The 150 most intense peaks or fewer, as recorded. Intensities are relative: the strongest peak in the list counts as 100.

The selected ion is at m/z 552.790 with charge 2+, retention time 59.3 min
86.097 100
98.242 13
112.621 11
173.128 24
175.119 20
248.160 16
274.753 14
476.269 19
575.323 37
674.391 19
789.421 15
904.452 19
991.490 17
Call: ISDDVVAVMR - 99%
Theoretical neutral mass: 1103.5645 Da
Explained intensity: 83%
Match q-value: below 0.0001
Protein match: D-alanine--D-alanine ligase (ddl, Q04J98)
Protein positions: 259-268
Taxon: Streptococcus pneumoniae
Measured neutral mass: 1103.565 Da
Residues the ladder does not order: A7-M9
Assigned peaks:
ion	m/z
L/I immonium	86.097
y5	575.323
a2	173.128
y1	175.119
y4	476.269
y8	904.452
y6	674.391
y9	991.490
y7	789.421

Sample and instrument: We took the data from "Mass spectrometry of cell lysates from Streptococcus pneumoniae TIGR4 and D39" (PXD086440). Species in the dataset: Streptococcus pneumoniae TIGR4 and Streptococcus pneumoniae D39. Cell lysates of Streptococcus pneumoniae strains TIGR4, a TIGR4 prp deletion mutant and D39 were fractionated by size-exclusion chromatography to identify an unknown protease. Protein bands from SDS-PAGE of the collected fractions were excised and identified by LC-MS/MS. Experimental condition: strain: D39; genotype: wild type; material: cell lysate; extract: size-exclusion fractions 4-5, >10 kDa, SDS-PAGE band. Digestion was done with trypsin. Data acquired on Q Exactive HF.